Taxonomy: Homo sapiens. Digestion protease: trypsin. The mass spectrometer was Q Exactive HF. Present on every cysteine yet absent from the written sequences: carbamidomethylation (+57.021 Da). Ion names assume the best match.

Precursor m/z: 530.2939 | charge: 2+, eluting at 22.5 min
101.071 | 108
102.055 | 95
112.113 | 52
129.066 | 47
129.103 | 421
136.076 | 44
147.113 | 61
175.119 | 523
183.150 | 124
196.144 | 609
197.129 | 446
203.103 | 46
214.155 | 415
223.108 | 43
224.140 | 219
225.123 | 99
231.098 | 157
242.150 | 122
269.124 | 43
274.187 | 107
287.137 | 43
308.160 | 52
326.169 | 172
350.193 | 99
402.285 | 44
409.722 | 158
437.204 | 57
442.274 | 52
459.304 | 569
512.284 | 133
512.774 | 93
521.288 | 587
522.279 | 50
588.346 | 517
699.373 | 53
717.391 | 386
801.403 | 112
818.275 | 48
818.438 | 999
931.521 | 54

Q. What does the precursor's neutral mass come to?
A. 1058.573 Da, found by subtracting 1.00728 from the m/z and multiplying the difference by 2.

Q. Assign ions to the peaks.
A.
* 175.119 = y1+
* 274.187 = y2+
* 402.285 = y3+
* 459.304 = y4+
* 588.346 = y5+
* 717.391 = y6+
* 818.438 = y7+
* 409.722 = y7++
* 931.521 = y8+
* 242.150 = b2+
* 442.274 = y4-NH3+
* 699.373 = y6-H2O+
* 350.193 = y6-H2O++
* 801.403 = y7-NH3+
* 224.140 = b2-H2O+
* 225.123 = b2-NH3+
* 326.169 = b3-NH3+
* 101.071 = a1+
* 214.155 = a2+
* 521.288 = prec-H2O++
* 203.103 = int. TE-CO
* 231.098 = int. TE
* 102.055 = immonium E

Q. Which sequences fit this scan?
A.
* QLTEEGKVR	0.99

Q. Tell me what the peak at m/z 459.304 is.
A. m/z 459.304 is due to y4+, that is, the last 4 residues (GKVR), charge 1+.

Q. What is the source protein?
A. Protein FAM151A (FAM151A, Q8WW52), residues 159 to 167.